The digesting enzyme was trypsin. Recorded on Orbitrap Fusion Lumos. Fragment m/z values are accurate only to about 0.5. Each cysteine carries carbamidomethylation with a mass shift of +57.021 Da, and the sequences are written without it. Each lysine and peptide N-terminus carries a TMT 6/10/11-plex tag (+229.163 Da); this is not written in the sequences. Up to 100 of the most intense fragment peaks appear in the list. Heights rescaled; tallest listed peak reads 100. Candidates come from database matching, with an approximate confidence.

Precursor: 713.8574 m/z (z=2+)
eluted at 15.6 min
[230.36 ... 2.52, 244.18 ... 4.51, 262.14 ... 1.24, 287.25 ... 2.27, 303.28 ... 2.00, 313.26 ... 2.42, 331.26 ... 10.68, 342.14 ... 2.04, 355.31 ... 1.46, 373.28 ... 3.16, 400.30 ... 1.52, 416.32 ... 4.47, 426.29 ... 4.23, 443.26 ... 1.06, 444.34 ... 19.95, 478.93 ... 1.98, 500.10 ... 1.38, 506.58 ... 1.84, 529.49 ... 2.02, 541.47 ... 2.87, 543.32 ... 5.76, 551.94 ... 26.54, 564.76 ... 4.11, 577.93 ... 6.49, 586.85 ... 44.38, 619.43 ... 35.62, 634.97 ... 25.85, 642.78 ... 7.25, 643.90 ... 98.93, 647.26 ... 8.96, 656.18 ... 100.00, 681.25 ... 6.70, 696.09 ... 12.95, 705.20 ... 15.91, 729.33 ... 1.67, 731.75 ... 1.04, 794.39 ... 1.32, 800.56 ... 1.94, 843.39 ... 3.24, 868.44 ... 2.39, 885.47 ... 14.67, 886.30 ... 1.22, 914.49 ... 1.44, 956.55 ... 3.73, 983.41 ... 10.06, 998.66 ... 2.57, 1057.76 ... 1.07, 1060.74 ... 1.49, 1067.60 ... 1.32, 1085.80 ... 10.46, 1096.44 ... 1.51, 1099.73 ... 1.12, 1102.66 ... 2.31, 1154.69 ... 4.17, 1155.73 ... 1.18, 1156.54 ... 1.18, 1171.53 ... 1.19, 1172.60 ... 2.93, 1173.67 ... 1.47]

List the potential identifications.
TIPVCRES[Phospho]R (99%)

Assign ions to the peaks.
244.18 y2-H3PO4+ | 331.26 b1+ | 342.14 y2+ | 373.28 y3-H3PO4+ | 416.32 a2+ | 426.29 b2-H2O+ | 444.34 b2+ | 541.47 b3+ | 543.32 b7++ | 577.93 b8-H3PO4++ | 705.20 prec-H2O++ | 868.44 y6-H2O+ | 885.47 y7-H3PO4+ | 886.30 y7-H3PO4+ iso1 | 956.55 b6+ | 983.41 y7+ | 998.66 y8-H3PO4+ | 1085.80 b7+ | 1154.69 b8-H3PO4+ | 1155.73 b8-H3PO4+ iso1

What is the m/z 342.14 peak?
The signal at m/z 342.14 is annotated y2+: the last 2 residues (SR), charge 1+.

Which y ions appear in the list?
y2 and y7.